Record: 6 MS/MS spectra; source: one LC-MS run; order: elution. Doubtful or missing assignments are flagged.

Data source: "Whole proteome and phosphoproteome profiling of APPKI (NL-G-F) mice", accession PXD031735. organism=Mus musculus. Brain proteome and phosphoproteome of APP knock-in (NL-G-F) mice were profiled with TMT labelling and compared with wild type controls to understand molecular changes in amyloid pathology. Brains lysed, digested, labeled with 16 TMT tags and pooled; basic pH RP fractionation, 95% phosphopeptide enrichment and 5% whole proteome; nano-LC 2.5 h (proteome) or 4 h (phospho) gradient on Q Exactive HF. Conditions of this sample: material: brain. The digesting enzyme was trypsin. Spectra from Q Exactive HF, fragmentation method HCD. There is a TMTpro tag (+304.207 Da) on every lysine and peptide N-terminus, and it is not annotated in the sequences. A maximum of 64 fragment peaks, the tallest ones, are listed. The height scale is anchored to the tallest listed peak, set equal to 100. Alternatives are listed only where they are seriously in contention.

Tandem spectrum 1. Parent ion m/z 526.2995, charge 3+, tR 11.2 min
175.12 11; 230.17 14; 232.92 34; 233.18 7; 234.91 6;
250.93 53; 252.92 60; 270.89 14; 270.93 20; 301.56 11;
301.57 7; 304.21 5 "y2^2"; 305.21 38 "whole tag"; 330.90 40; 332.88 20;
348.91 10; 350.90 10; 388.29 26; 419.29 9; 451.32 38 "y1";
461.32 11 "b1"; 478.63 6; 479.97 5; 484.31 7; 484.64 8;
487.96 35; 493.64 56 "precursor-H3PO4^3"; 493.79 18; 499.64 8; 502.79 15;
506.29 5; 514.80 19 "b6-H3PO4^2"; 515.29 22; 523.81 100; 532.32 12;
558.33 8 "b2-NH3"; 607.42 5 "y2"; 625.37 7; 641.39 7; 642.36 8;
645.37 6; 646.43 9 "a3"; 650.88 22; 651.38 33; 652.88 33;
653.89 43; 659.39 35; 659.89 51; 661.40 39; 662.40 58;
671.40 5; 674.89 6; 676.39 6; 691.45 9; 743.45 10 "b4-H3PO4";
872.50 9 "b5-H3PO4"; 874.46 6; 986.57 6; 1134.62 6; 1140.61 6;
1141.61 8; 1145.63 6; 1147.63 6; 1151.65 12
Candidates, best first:
#1 RNVS[+79.9663]ERK [90%]
Mass error: +1.5 ppm | From protein: PH and SEC7 domain-containing protein 3 (Psd3, Q2PFD7) | Protein positions: 1017-1023 | Organism: Mus musculus | Order taken from the database: N2-E5

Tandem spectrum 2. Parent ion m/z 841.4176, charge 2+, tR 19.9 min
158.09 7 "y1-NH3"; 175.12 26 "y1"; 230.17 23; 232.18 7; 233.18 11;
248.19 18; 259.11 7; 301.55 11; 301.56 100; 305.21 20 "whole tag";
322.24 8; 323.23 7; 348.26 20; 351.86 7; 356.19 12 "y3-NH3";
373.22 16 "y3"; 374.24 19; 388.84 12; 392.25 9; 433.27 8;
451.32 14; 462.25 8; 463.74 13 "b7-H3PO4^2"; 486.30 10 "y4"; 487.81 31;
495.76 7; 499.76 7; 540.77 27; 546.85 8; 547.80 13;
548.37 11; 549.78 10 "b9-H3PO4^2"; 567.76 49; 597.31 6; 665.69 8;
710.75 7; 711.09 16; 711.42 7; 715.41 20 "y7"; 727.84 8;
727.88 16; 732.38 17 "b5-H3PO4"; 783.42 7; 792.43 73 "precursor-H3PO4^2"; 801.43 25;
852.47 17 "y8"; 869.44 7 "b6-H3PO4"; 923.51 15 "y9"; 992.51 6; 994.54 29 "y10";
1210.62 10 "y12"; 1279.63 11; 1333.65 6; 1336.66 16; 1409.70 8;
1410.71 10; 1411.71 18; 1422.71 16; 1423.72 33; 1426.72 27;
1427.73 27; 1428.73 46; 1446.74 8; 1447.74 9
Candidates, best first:
#1 S[+79.9663]SEAAHGATLPTR [90%]
#2 SS[+79.9663]EAAHGATLPTR [10%]
Mass error: +2.9 ppm | From protein: Spectrin beta chain (Sptbn2, Q68FG2) | Protein positions: 2199-2211 | Organism: Mus musculus | Order taken from the database: S2-E3, G7-T9, P11-T12

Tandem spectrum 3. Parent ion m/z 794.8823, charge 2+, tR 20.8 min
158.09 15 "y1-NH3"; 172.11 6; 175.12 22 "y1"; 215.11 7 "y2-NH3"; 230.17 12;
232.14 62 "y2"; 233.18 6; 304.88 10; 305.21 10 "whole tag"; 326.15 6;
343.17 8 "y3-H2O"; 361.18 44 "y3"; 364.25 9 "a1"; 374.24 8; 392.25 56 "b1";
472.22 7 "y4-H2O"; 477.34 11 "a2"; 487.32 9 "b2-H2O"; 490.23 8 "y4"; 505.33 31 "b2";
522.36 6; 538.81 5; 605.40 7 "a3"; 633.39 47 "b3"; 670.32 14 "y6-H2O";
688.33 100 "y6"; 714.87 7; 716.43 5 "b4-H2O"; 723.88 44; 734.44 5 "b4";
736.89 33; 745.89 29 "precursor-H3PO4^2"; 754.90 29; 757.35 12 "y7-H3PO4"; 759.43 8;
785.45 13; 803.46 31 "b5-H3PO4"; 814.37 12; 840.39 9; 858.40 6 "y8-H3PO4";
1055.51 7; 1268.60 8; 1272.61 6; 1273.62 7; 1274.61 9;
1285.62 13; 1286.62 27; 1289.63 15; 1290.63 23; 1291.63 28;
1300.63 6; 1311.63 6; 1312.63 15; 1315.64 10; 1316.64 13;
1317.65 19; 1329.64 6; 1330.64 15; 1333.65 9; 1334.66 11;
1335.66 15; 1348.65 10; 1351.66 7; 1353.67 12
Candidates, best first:
#1 SIQTS[+79.9663]PTEEGR [99%]
Mass error: +2.2 ppm | From protein: Formin-2 (Fmn2, Q9JL04) | Protein positions: 720-730 | Organism: Mus musculus | Order taken from the database: P6-T7

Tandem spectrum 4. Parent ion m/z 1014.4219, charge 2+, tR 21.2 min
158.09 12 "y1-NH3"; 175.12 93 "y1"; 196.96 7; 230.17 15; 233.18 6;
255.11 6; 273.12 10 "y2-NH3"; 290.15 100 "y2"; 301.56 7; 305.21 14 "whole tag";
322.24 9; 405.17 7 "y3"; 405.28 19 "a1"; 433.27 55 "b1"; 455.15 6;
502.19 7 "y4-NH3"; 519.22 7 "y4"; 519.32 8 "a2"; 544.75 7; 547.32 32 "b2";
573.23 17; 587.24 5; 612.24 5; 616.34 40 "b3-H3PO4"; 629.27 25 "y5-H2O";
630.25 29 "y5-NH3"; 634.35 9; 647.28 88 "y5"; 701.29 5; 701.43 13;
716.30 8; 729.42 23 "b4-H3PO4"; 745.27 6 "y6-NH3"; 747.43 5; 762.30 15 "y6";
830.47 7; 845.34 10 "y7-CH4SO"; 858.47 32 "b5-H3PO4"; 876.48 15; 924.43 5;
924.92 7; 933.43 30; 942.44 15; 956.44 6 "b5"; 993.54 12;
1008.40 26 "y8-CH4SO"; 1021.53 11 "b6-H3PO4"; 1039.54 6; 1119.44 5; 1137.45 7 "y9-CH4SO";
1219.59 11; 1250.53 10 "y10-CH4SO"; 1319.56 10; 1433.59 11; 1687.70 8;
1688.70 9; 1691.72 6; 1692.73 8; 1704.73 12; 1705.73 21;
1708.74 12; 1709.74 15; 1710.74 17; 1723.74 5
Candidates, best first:
#1 QNS[+79.9663]LEYM[+15.9949]DQNDDR [90%]
#2 QNSLEY[+79.9663]M[+15.9949]DQNDDR [10%]
Mass error: +1.4 ppm | From protein: Hepatic and glial cell adhesion molecule (Hepacam, Q640R3) | Protein positions: 278-290 | Organism: Mus musculus | Order taken from the database: S3-E5, Y6-M7

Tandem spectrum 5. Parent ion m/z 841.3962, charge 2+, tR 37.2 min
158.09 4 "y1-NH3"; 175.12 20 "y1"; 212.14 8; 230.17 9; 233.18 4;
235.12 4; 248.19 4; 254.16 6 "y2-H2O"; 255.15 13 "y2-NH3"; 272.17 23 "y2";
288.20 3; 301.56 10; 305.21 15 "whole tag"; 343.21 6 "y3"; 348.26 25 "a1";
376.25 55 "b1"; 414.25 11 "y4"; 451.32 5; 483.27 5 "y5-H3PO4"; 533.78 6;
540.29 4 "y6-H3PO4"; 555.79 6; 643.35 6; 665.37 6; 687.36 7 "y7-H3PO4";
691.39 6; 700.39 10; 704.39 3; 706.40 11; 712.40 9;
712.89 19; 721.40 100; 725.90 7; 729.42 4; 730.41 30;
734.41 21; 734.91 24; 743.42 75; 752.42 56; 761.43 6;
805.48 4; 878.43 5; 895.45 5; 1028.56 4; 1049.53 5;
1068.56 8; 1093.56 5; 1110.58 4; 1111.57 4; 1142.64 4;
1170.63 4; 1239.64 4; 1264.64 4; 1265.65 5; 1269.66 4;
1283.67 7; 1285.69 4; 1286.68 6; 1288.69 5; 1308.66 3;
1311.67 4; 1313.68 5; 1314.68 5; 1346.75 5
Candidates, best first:
#1 APTS[+79.9663]RFGS[+79.9663]AAPR [50%]
#2 APT[+79.9663]SRFGS[+79.9663]AAPR [45%]
From protein: Metabotropic glutamate receptor 2 (Grm2, Q14BI2) | Protein positions: 830-841 | Organism: Mus musculus

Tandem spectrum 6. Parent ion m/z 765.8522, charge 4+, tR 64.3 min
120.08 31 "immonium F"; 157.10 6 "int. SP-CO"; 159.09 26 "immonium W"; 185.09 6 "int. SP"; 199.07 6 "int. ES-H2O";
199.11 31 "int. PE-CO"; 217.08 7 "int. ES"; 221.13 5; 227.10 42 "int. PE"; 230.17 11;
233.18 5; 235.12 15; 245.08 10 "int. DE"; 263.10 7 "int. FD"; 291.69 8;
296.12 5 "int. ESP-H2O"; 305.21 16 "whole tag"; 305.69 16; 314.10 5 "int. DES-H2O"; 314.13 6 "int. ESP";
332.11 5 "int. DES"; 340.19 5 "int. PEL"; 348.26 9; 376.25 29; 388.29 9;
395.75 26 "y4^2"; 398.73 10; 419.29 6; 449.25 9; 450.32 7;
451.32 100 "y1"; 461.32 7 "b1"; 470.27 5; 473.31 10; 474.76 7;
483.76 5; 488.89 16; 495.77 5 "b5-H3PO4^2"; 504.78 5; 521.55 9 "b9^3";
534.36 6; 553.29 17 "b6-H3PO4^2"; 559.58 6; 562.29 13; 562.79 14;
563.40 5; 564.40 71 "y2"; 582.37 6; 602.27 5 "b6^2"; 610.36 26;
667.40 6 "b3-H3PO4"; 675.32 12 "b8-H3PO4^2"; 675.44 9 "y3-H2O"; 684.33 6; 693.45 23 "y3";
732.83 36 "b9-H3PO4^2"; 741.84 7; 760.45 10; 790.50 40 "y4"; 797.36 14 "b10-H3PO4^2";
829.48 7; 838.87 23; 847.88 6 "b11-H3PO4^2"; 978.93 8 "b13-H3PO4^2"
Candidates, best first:
#1 RHS[+79.9663]WHDEDDETFDESPELK [99%]
Mass error: +0.1 ppm | From protein: Protein piccolo (Pclo, Q9QYX7) | Protein positions: 1561-1579 | Organism: Mus musculus | Order taken from the database: H2-D6, E7-D9, E10-S15